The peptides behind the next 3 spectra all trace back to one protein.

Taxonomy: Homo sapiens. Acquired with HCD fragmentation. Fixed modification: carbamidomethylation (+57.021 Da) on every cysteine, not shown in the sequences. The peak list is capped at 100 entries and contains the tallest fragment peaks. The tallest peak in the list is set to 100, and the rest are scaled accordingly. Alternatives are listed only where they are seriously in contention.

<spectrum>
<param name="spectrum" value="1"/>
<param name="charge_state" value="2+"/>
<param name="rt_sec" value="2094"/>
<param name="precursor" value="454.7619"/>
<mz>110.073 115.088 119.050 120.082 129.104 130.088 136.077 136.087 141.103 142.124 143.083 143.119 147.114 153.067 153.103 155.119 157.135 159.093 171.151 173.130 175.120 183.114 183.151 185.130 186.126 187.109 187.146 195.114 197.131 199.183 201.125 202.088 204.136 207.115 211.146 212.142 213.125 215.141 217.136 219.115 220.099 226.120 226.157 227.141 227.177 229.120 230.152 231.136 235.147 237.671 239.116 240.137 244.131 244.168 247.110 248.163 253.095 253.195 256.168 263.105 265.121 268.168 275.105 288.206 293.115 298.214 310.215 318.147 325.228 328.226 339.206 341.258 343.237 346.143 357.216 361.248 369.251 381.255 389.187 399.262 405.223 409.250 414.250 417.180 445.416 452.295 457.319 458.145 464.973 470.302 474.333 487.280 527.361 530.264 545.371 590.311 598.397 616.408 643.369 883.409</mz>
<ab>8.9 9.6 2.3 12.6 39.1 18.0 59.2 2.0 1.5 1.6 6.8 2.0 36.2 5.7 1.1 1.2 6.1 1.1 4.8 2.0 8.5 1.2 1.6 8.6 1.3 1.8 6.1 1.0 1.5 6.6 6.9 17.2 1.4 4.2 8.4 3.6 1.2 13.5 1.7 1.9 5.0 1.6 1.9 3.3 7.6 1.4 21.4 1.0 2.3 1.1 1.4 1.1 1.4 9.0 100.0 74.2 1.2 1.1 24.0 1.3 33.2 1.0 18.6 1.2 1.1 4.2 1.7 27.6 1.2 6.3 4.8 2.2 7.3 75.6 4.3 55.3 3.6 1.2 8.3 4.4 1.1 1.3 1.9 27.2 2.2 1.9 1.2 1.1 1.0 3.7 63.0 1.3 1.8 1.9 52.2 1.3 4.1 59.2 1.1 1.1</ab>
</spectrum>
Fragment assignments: b3-H2O (346.14) | y2 (248.16) | y4 (474.33) | imm Y (136.08) | y6 (616.41) | y3 (361.25) | y5 (545.37) | y1-H2O (129.10) | y1 (147.11) | a2 (265.12) | b4-H2O (417.18) | int. AAL (256.17) | y2-H2O (230.15) | b2-H2O (275.11) | y1-NH3 (130.09) | int. LT (215.14) | int. AA-CO (115.09) | int. AL (185.13) | int. LL (227.18) | y3-H2O (343.24) | int. AA (143.08) | int. LL-CO (199.18) | int. LLT (328.23) | int. LT-CO (187.15) | int. AL-CO (157.14) | int. ALLT (399.26) | int. ALL (298.21) | y6-H2O (598.40) | int. AALL (369.25) | b5-H2O (530.26) | y5-H2O (527.36) | int. LLT-H2O (310.22) | int. LT-H2O (197.13) | y4(2+) (237.67) | b2 (293.12) | y2-NH3 (231.14)
What it could be:
1) EYAALLTK	99%

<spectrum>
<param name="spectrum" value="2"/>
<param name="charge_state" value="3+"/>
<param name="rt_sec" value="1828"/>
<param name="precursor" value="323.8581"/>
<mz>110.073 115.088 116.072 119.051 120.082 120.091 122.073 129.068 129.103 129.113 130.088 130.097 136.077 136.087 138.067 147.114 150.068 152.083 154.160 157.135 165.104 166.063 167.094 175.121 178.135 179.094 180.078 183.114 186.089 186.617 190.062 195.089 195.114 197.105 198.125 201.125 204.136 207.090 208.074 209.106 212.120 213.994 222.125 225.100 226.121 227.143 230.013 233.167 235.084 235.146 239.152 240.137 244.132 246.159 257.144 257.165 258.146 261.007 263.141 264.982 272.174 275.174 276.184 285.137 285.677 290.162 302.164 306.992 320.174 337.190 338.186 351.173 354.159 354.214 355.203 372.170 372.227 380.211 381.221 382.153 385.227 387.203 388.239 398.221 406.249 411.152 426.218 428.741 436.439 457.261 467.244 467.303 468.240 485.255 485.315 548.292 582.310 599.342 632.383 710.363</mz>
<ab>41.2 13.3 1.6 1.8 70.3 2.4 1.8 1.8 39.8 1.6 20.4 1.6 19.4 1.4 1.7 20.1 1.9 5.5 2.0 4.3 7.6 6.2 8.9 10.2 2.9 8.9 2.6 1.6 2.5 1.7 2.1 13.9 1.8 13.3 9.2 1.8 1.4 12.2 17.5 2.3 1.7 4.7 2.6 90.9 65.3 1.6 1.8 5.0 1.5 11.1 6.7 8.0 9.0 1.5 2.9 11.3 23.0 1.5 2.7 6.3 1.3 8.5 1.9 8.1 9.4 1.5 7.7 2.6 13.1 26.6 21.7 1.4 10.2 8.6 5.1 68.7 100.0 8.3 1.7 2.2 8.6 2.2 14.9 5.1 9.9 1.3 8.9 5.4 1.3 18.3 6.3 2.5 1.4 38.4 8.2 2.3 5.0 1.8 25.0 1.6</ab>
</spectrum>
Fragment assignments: y3 (372.23) | imm F (120.08) | int. SHF (372.17) | imm H (110.07) | y1-H2O (129.10) | b4 (485.26) | y5 (632.38) | y2-NH3 (258.15) | b3 (338.19) | y1-NH3 (130.09) | y1 (147.11) | a4 (457.26) | b3-H2O (320.17) | y2-H2O (257.17) | int. SHF-H2O (354.16) | y3-H2O (354.21) | y6(2+) (385.23) | y2 (275.17) | y4 (485.32) | b4-H2O (467.24) | y7(2+) (428.74) | y3-NH3 (355.20) | int. HFL (398.22) | y4-H2O (467.30) | b2 (201.13) | y3(2+) (186.62) | b2-H2O (183.11)
What it could be:
1) LSHFLPQK	99%

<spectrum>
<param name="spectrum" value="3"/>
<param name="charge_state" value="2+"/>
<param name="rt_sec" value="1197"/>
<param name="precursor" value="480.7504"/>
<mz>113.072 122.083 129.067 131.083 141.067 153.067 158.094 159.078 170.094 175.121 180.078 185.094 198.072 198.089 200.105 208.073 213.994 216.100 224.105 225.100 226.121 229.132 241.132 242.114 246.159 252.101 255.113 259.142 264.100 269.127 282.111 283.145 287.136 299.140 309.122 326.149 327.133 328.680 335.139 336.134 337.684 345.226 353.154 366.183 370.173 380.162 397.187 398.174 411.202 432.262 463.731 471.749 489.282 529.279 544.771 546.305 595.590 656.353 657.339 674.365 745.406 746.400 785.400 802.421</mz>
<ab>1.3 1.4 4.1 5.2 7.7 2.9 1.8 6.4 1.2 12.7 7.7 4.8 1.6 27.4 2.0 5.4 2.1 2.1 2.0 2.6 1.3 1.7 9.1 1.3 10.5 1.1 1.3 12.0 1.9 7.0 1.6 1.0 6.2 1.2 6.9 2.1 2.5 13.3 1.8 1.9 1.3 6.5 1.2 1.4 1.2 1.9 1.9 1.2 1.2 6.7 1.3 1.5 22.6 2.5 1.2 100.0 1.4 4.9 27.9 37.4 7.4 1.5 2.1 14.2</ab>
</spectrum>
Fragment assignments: y6 (546.31) | y7 (674.37) | y7-NH3 (657.34) | b3-H2O (198.09) | y5 (489.28) | y9 (802.42) | y7-H2O(2+) (328.68) | y1 (175.12) | a4 (259.14) | y2 (246.16) | b2-H2O (141.07) | y8 (745.41) | b4-H2O (269.13) | y4 (432.26) | y3 (345.23) | b2 (159.08) | b4 (287.14) | a2 (131.08) | y7-H2O (656.35) | int. GA (129.07) | y6-NH3 (529.28) | b3 (216.10) | y9-NH3 (785.40) | int. AQ (200.11) | b5-H2O (397.19) | y1-NH3 (158.09) | y2-NH3 (229.13) | parent-H2O(2+) (471.75) | y7(2+) (337.68) | b5-NH3 (398.17)
What it could be:
1) GTGAQGGSVAR	99%

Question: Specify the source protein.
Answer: NmrA-like family domain-containing protein 1 (NMRAL1, Q9HBL8).

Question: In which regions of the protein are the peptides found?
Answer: GTGAQGGSVAR (12-22), LSHFLPQK (160-167), EYAALLTK (223-230).

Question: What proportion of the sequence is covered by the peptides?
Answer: That is 27 of 299 residues, so 9%.